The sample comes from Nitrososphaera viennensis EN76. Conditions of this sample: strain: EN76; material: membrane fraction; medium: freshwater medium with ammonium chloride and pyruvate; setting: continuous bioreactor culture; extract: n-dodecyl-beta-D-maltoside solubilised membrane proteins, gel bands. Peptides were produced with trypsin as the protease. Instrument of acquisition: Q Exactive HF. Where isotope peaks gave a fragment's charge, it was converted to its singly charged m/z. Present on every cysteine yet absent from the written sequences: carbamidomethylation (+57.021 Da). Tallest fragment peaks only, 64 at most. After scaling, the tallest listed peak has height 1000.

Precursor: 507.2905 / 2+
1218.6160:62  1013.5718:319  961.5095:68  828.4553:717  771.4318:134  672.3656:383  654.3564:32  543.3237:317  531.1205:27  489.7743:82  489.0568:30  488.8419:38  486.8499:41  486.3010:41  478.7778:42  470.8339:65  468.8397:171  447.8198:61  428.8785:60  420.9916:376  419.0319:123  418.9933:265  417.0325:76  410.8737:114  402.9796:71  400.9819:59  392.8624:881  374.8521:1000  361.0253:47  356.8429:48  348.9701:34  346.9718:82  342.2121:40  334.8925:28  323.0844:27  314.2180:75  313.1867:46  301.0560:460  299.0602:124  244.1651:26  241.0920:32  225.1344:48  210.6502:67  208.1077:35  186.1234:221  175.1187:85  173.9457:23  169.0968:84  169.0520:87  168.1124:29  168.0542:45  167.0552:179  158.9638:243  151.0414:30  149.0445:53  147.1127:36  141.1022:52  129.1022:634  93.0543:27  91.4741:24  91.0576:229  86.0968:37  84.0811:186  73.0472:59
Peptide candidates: {"GKGVEGPITR": 0.99}
PTMs: none
Monoisotopic mass: 1012.5665 Da
Explained intensity: 30%
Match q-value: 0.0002
From protein: 50S ribosomal protein L3 (rpl3p, A0A060HGI5)
Species: Nitrososphaera viennensis
Measured neutral mass: 1012.566 Da
Matched peaks: 828.4553 is y8, 672.3656 is y6, 1013.5718 is precursor, 543.3237 is y5, 186.1234 is b2, 84.0811 is immonium K-NH3, 771.4318 is y7, 175.1187 is y1, 169.0968 is b2-NH3, 314.2180 is a4, 225.1344 is b3-H2O, 478.7778 is y9^2+, 486.3010 is y4, 342.2121 is b4, 86.0968 is immonium L/I, 654.3564 is y6-H2O, 168.1124 is b2-H2O